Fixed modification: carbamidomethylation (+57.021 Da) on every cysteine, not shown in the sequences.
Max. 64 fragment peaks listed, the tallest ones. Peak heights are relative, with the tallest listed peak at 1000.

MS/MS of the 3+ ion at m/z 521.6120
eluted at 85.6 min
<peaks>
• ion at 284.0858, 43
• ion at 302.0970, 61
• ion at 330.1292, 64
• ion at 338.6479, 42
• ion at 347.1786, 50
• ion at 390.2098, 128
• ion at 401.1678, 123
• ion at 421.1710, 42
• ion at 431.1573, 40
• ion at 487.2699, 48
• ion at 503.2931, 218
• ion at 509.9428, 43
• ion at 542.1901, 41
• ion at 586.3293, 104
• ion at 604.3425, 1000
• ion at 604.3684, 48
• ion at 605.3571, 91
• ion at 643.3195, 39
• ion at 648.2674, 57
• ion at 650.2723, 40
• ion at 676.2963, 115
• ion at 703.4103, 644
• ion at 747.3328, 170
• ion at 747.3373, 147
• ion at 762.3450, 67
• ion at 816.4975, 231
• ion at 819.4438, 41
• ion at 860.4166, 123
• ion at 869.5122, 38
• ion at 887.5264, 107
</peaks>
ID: VDDAFQALVTLTNR (99%)
PTMs: none; Molecular formula: C68H111N19O23; Error: +2.7 ppm; Share of listed intensity explained: 77%; Bond coverage: 8 of 13; Measured neutral mass: 1561.814 Da; Stretches of unproven order: V1-D3, F5-Q6, T12-R14
Ion assignments: 302.0970 internal DDA, 330.1292 b3, 390.2098 y3, 401.1678 b4, 503.2931 y4, 586.3293 y5-H2O, 604.3425 y5, 676.2963 b6, 703.4103 y6, 747.3328 b7, 816.4975 y7, 860.4166 b8, 887.5264 y8

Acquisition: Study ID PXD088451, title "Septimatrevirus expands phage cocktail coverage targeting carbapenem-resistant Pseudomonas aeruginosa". The proteins were cleaved with trypsin. Mass spectrometer used: timsTOF HT.